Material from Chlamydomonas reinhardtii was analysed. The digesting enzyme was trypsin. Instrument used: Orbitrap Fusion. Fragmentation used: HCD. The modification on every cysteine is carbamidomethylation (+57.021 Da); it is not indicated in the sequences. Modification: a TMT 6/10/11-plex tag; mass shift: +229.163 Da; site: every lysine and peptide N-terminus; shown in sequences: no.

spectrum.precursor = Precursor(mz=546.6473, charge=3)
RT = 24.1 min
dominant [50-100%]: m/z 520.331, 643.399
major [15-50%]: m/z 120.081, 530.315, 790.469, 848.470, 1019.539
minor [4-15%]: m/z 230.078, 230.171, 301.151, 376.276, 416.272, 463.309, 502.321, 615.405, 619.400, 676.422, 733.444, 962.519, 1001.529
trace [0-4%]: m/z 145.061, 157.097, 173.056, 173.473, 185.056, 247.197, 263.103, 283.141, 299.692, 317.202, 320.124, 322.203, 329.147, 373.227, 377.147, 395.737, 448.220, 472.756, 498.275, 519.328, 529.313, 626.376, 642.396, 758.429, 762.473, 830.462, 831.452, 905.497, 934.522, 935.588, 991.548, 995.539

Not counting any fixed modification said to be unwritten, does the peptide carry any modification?
Yes. On the peptide: deamidation on N6.

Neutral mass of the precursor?
Subtract 1.00728 from the m/z and multiply the result by 3: 1636.920 Da.

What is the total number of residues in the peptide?
Number of residues: 12.

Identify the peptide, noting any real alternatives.
SVNLFN(+0.98)GGVGSK
Estimated confidence: near certain

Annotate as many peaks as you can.
376.276 [y1 +K]; 463.309 [y2 +S]; 520.331 [y3 +G]; 619.400 [y4 +V]; 676.422 [y5 +G]; 733.444 [y6 +G]; 848.470 [y7 +N(+0.98)]; 995.539 [y8 +F]; 498.275 [y8^2+]; 317.202 [b1 +S]; 416.272 [b2 +V]; 530.315 [b3 +N]; 643.399 [b4 +L]; 790.469 [b5 +F]; 905.497 [b6 +N(+0.98)]; 962.519 [b7 +G]; 1019.539 [b8 +G]; 830.462 [y7-18]; 831.452 [y7-17]; 626.376 [b4-17]; 1001.529 [b8-18]; 502.321 [a3]; 615.405 [a4]; 762.473 [a5]; 934.522 [a7]; 991.548 [a8]; 145.061 [int(GS)]; 157.097 [int(GV)]; 173.056 [int(N(+0.98)G)]; 230.078 [int(N(+0.98)GG)]; 263.103 [int(FN(+0.98))]; 301.151 [int(GVGS)]; 320.124 [int(FN(+0.98)G)]; 329.147 [int(N(+0.98)GGV)]; 377.147 [int(FN(+0.98)GG)]; 120.081 [imm. F]; 230.171 [whole tag]

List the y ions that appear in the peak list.
y1, y2, y3, y4, y5, y6, y7 and y8.

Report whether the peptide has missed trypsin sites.
None present.

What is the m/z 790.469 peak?
m/z 790.469 represents b5, namely the first 5 residues (SVNLF), charge 1+.